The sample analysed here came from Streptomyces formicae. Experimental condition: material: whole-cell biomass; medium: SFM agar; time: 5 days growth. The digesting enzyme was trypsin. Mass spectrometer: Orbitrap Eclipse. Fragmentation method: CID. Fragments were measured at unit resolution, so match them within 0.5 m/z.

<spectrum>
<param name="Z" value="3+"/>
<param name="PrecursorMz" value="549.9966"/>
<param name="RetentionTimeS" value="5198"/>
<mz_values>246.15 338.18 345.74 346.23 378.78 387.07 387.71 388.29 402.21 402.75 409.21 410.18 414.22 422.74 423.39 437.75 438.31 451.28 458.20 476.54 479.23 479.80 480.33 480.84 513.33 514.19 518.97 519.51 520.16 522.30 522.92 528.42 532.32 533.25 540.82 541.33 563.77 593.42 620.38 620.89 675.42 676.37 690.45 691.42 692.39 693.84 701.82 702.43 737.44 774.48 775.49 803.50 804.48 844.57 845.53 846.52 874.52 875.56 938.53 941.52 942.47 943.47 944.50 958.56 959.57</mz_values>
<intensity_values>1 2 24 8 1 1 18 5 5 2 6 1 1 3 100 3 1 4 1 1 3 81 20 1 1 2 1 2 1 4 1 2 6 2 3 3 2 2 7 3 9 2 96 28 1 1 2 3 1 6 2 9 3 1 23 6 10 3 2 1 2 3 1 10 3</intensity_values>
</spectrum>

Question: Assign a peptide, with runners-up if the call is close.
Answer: (+304.21)-LEAGVALPALYAR, 99%

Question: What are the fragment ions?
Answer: 423.39 is b6^2+ | 690.45 is y6 | 479.80 is b7^2+ | 691.42 is y6 iso1 | 345.74 is y6^2+ | 845.53 is b6 | 387.71 is b5^2+ | 958.56 is b7 | 874.52 is y8 | 675.42 is b4 | 803.50 is y7 | 620.38 is b10^2+ | 774.48 is b5 | 409.21 is y3 | 846.52 is b6 iso1 | 402.21 is y7^2+ | 522.30 is y4 | 804.48 is y7 iso1 | 875.56 is y8 iso1 | 959.57 is b7 iso1 | 437.75 is y8^2+ | 528.42 is b8^2+ | 593.42 is y5 | 775.49 is b5 iso1 | 676.37 is b4 iso1 | 410.18 is y3 iso1

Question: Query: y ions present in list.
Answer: y3, y4, y5, y6, y7 and y8.